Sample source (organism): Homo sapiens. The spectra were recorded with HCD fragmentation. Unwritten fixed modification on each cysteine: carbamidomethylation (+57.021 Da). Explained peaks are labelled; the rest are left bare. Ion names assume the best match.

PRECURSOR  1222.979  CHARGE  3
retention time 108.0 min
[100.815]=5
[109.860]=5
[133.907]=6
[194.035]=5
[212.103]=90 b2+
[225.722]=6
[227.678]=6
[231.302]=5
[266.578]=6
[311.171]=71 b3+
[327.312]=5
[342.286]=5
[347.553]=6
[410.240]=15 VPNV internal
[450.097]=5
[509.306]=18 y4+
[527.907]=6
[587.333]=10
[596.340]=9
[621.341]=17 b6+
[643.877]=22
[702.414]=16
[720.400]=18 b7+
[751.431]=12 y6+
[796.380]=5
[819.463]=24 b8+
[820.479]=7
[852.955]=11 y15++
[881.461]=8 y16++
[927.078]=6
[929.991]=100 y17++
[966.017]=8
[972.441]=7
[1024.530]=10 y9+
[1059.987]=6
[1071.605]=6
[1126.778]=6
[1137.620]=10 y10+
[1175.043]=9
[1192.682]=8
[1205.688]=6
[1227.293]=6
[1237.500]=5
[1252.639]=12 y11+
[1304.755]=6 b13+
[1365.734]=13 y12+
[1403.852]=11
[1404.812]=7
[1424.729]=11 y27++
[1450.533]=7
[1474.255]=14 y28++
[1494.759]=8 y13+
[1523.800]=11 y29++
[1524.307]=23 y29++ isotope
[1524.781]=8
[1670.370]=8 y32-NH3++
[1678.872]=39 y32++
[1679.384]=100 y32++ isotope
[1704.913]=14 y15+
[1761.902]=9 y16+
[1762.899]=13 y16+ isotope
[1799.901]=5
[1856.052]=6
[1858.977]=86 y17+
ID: PNVPNVVVTGLTLVCSSAPGPLELDLTGDLESFKK 99%
Modified residues: only the fixed ones; Theoretical neutral mass: 3665.9226 Da; Explained intensity: 75%; Bond coverage: 16 of 34; Source protein: Rho GDP-dissociation inhibitor 1 (ARHGDIA, P52565)